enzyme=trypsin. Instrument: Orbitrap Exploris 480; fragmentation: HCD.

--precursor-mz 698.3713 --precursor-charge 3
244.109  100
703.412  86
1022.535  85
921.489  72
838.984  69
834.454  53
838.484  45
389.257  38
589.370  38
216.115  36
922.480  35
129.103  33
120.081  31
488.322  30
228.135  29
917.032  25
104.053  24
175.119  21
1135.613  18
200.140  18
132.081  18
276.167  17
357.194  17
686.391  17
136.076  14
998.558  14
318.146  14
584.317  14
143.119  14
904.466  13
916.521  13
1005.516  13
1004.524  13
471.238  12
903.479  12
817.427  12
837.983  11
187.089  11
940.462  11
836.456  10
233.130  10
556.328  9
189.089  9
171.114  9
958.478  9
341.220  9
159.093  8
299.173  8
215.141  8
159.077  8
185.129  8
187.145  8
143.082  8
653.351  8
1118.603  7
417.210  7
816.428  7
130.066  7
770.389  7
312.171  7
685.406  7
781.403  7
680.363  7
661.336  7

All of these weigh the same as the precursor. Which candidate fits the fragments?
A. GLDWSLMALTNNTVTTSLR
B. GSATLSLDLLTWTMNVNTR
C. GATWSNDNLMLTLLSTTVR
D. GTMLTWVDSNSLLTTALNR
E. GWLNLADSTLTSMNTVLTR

Which one? E, GWLNLADSTLTSMNTVLTR. Matched b and y ions stand at 4 for A, 2 for B, 1 for C, 2 for D and 16 for E.

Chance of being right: 0.90
Peaks accounted for: 175.119: y(1); 276.167: y(2); 389.257: y(3); 488.322: y(4); 589.370: y(5); 703.412: y(6); 834.454: y(7); 921.489: y(8); 1022.535: y(9); 1135.613: y(10); 244.109: b(2); 357.194: b(3); 471.238: b(4); 584.317: b(5); 770.389: b(7); 958.478: b(9); 685.406: y(6)-H2O; 686.391: y(6)-NH3; 817.427: y(7)-NH3; 903.479: y(8)-H2O; 904.466: y(8)-NH3; 1004.524: y(9)-H2O; 1005.516: y(9)-NH3; 1118.603: y(10)-NH3; 653.351: y(12)-H2O 2+; 940.462: b(9)-H2O; 216.115: a(2); 556.328: a(5); 185.129: internal LA; 187.145: internal TL-CO; 189.089: internal ST; 200.140: internal LN-CO; 215.141: internal TL; 228.135: internal LN; 299.173: internal NLA; 341.220: internal LNL; 104.053: imm(M); 159.093: imm(W)